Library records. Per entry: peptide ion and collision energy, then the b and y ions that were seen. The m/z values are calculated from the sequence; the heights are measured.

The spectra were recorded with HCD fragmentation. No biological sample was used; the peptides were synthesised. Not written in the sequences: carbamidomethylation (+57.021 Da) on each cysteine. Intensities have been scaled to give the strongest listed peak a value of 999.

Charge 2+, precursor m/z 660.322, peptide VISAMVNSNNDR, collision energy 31
175.119 120 y1
213.160 270 b2
300.192 100 b3
371.229 50 b4
404.189 20 y3
475.211 20 y8^2+
502.269 40 b5
518.232 50 y4
554.246 30 y10^2+
605.264 140 y5
719.307 509 y6
818.375 460 y7
949.416 350 y8
1020.453 200 y9
1107.485 999 y10
1220.569 30 y11

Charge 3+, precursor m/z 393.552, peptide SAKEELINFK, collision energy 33
147.113 879 y1
159.076 140 b2
261.158 50 y4^2+
273.132 30 b5^2+
287.171 110 b3
294.181 899 y2
408.224 999 y3
416.214 370 b4
510.790 50 y8^2+
521.308 619 y4
545.257 649 b5
634.392 80 y5
658.341 240 b6
763.435 60 y6
892.477 110 y7

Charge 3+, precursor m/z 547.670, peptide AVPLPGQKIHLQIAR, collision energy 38
171.113 100 b2
175.119 140 y1
246.156 60 y2
268.166 50 b3
359.240 70 y3
369.224 100 y6^2+
425.767 20 y7^2+
487.299 180 y4
489.814 90 y8^2+
553.843 40 y9^2+
582.354 270 y10^2+
600.383 310 y5
630.880 999 y11^2+
687.422 50 y12^2+
735.949 10 y13^2+
737.442 769 y6
850.526 460 y7
978.621 200 y8
1106.679 20 y9
1163.701 80 y10
1260.754 100 y11

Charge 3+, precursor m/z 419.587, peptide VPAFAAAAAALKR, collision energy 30
175.119 333 y1
197.128 222 b2
208.653 44 y3^2+
244.171 200 y4^2+
268.166 67 b3
279.690 333 y5^2+
303.214 266 y2
315.208 266 y6^2+
350.727 266 y7^2+
386.245 511 y8^2+
415.234 22 b4
416.298 466 y3
421.764 688 y9^2+
486.271 44 b5
487.335 866 y4
495.298 977 y10^2+
530.817 777 y11^2+
557.308 67 b6
558.372 999 y5
579.343 400 y12^2+
629.409 822 y6
699.382 44 b8
700.446 777 y7
771.484 688 y8
842.521 577 y9
989.589 200 y10
1060.626 67 y11

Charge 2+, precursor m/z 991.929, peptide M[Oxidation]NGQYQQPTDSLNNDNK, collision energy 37
147.113 90 y1
261.156 420 y2
262.086 759 b2
319.107 629 b3
376.183 190 y3
447.166 470 b4
490.226 360 y4
604.269 639 y5
610.229 190 b5
717.353 190 y6
738.288 110 b6
804.385 450 y7
866.346 30 b7
919.412 190 y8
1020.459 120 y9
1117.512 999 y10
1245.571 30 y11
1536.693 40 y13
1721.773 30 y15

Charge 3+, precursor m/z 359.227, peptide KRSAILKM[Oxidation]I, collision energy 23
132.102 187 y1
260.662 125 y4^2+
278.682 250 b5^2+
279.137 375 y2
399.271 437 b7^2+
407.232 500 y3
443.272 187 b4
472.789 250 b8^2+
474.289 500 y8^2+
520.316 999 y4
556.357 187 b5
633.400 62 y5
669.441 250 b6
797.536 187 b7

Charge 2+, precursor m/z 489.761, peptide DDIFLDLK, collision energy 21
147.113 40 y1
231.061 380 b2
260.197 150 y2
344.145 220 b3
374.734 140 y6^2+
375.224 130 y3
488.308 270 y4
491.214 70 b4
604.298 30 b5
635.376 999 y5
719.325 30 b6
748.460 400 y6
863.487 30 y7

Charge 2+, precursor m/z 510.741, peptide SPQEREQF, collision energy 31
166.086 190 y1
185.092 220 b2
313.151 50 b3
364.172 30 b6^2+
418.698 20 y6^2+
428.201 60 b7^2+
442.193 20 b4
467.225 819 y7^2+
579.289 140 y4
598.294 60 b5
708.331 539 y5
727.337 90 b6
836.390 999 y6
855.396 110 b7
933.442 120 y7

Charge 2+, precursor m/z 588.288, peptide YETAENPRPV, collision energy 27
215.139 170 y2
293.113 420 b2
371.240 20 y3
391.711 10 y7^2+
394.161 100 b3
442.235 30 y8^2+
465.198 20 b4
468.293 340 y4
582.336 250 y5
594.241 20 b5
708.284 20 b6
711.378 300 y6
782.416 290 y7
883.463 999 y8
961.437 70 b8
1012.506 110 y9

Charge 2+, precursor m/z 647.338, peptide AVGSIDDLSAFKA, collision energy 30
171.113 539 b2
218.150 250 y2
228.134 130 b3
315.166 130 b4
365.218 90 y3
436.255 120 y4
490.258 30 y9^2+
523.287 170 y5
543.277 20 b6
562.285 50 y11^2+
611.819 30 y12^2+
636.372 120 y6
751.398 110 y7
866.425 440 y8
979.509 200 y9
1066.542 140 y10
1123.563 999 y11

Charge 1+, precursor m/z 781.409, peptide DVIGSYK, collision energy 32
147.113 130 y1
215.103 320 b2
310.176 430 y2
328.187 120 b3
385.208 150 b4
397.208 310 y3
454.230 999 y4
472.240 90 b5
567.314 450 y5
666.382 140 y6